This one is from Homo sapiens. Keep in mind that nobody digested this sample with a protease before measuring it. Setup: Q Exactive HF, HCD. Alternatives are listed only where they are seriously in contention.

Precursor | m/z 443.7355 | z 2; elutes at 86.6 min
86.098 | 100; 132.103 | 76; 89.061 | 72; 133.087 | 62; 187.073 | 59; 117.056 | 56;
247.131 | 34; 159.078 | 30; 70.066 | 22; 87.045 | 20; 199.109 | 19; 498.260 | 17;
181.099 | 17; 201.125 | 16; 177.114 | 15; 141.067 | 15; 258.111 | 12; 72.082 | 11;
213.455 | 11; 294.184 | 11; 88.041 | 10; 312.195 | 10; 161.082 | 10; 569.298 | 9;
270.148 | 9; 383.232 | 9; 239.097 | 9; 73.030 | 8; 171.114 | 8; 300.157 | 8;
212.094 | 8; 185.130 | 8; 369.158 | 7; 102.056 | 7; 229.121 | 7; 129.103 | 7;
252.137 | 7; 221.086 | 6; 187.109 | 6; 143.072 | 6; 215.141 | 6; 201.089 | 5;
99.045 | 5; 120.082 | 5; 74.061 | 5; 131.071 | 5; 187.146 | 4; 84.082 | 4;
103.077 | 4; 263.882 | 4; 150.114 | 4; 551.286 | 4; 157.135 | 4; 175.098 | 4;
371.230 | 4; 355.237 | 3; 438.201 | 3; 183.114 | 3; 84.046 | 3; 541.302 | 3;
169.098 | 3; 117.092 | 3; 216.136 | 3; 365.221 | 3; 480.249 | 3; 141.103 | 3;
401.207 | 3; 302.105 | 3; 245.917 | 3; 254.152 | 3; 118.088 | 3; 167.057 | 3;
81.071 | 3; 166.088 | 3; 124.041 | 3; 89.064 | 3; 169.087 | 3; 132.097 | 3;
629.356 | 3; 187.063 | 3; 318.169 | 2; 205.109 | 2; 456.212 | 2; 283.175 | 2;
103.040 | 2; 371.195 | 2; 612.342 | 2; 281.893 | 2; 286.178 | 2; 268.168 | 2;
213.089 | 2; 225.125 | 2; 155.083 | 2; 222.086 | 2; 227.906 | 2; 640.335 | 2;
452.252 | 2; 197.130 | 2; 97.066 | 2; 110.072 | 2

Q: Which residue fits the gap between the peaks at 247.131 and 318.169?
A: Here the gap is 71.038, a match for alanine (A) with its residue mass of 71.037.

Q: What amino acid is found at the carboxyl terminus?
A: L/I = leucine or isoleucine.

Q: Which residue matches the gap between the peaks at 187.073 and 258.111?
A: The spacing comes out at 71.038. That corresponds to alanine (A), residue mass 71.037.

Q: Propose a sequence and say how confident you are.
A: GEAPTLADL, 0.98

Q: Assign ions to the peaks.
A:
70.066 → imm(P)
74.061 → imm(T)
84.046 → imm(E-H2O)
86.098 → imm(L/I)
88.041 → imm(D)
102.056 → imm(E)
132.103 → y1
159.078 → a2
187.073 → b2
229.121 → y2-H2O
247.131 → y2
252.137 → internal APT-H2O
258.111 → b3
268.168 → internal TLA-H2O
270.148 → internal APT
286.178 → internal TLA
294.184 → internal PTL-H2O
300.157 → y3-H2O
312.195 → internal PTL
318.169 → y3
383.232 → internal APTL
401.207 → internal TLAD
438.201 → b5-H2O
456.212 → b5
498.260 → internal PTLAD
541.302 → a6
551.286 → b6-H2O
569.298 → b6
612.342 → a7
629.356 → y6
640.335 → b7

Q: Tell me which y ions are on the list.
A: y1, y2, y3 and y6.

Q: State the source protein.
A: Valine--tRNA ligase (VARS1, P26640), residues 154 to 162.

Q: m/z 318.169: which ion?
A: m/z 318.169 is y3: the last 3 residues (ADL), charge 1+.